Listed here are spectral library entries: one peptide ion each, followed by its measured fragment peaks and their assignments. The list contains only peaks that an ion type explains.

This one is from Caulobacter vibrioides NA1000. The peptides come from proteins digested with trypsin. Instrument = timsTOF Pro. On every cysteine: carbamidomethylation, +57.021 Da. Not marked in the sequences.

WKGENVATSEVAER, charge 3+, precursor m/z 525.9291
868.425|7% b8-H2O+
862.424|33% y8+
844.413|9% y8-H2O+
791.388|100% y7+
785.394|17% b7+
714.360|44% b6+
697.336|31% b6-NH3+
690.342|67% y6+
686.362|20% a6+
686.341|18% y13-H2O++
672.335|9% y6-H2O+
622.304|5% y12-H2O++
615.289|44% b5+
603.310|40% y5+
598.264|10% b5-NH3+
585.298|6% y5-H2O+
529.263|6% y10-H2O++
520.261|13% parent-NH3+++
474.268|59% y4+
375.201|27% y3+
315.179|6% b2+
298.154|10% b2-NH3+
ID confidence: very strong, 99%

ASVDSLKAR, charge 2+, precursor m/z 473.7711
875.494|41% y8+
788.467|13% y7+
754.416|4% b8-H2O+
689.393|100% y6+
574.363|18% y5+
557.339|7% y5-NH3+
487.334|30% y4+
470.306|5% y4-NH3+
464.758|6% parent-H2O++
460.201|3% b5+
444.243|4% internal DSLK
429.245|4% y8-H2O++
394.734|4% y7++
373.168|4% b4+
336.193|6% y6-H2O++
287.687|11% y5++
240.136|5% b3-H2O+
230.149|6% a3+
ID confidence: very strong, 99%

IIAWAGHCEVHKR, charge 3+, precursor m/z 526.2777
1463.735|17% y12+
1350.645|100% y11+
1279.609|40% y10+
1093.529|5% y9+
1022.484|6% y8+
828.419|5% y6+
631.794|5% y10-NH3++
539.340|9% y4+
538.760|5% y9-NH3++
511.748|7% y8++
483.241|24% y7++
440.273|5% y3+
ID confidence: very strong, 99%